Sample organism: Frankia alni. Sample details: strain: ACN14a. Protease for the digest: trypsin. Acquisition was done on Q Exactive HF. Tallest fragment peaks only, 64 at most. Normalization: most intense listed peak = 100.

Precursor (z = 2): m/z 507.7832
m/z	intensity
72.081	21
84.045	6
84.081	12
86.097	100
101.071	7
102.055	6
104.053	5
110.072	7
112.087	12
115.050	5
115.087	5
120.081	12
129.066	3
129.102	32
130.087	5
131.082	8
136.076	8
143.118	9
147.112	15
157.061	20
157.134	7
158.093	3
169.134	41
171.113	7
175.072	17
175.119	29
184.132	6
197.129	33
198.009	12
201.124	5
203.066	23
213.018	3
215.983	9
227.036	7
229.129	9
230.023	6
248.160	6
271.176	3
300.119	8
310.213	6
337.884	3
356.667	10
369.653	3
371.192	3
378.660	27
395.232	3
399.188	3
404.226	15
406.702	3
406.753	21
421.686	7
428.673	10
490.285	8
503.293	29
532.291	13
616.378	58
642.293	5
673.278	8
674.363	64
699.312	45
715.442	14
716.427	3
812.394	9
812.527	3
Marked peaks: y1 +R = 175.119, y4 +SAA = 404.226, y5 +V = 503.293, y6 +I = 616.378, y7 +V = 715.442, y8^2 +P = 406.753, b2 +SD = 203.066, b3 +P = 300.119, b4 +V = 399.188, y1-17 = 158.093, y2-17 = 229.129, a2 = 175.072, a4 = 371.192, int PVI = 310.213, Imm-V = 72.081, Imm-L/I = 86.097, Imm-R-17 = 112.087
Sequences that fit: {"SDPVIVSAAR": "secure, 99%"}
Modified residues: none; Matched intensity: 41%; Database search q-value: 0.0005; Species: Frankia alni; Precursor neutral mass: 1013.552 Da; Residues whose order the peaks leave open: S1-D2, S7-A9